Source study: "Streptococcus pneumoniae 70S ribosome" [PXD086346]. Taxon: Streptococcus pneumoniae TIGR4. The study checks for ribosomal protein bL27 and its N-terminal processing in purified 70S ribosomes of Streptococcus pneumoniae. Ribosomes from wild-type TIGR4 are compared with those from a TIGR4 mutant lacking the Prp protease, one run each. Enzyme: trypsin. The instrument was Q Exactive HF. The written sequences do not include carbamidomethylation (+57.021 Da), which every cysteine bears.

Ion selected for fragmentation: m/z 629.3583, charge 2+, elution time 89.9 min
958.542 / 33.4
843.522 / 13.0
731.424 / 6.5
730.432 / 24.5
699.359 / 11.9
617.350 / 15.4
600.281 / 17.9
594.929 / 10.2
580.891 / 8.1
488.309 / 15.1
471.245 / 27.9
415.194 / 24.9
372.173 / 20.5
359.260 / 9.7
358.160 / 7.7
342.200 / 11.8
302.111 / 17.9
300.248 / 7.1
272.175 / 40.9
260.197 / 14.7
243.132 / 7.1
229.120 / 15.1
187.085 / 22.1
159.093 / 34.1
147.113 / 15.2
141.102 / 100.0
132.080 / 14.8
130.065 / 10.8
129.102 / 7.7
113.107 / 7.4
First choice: IWDILEEVIK
Estimated probability: 99%
PTMs: none
Formula: C60H96N12O17
Theoretical neutral mass: 1256.7016 Da
Precursor mass error: +0.3 ppm
Matched intensity: 59%
Bond coverage: 8 of 9
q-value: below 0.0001
Protein's organism: Streptococcus pneumoniae
Neutral mass: 1256.702 Da
Order not fixed by the main ion series: I1-W2
Explained peaks: y1-H2O (129.102) | y1 (147.113) | imm. W (159.093) | int DI (229.120) | int LE (243.132) | y2 (260.197) | a2 (272.175) | int WD (302.111) | int DIL (342.200) | int EEV (358.160) | y3 (359.260) | b3 (415.194) | int DILE (471.245) | y4 (488.309) | y5 (617.350) | y6 (730.432) | y7 (843.522) | y8 (958.542)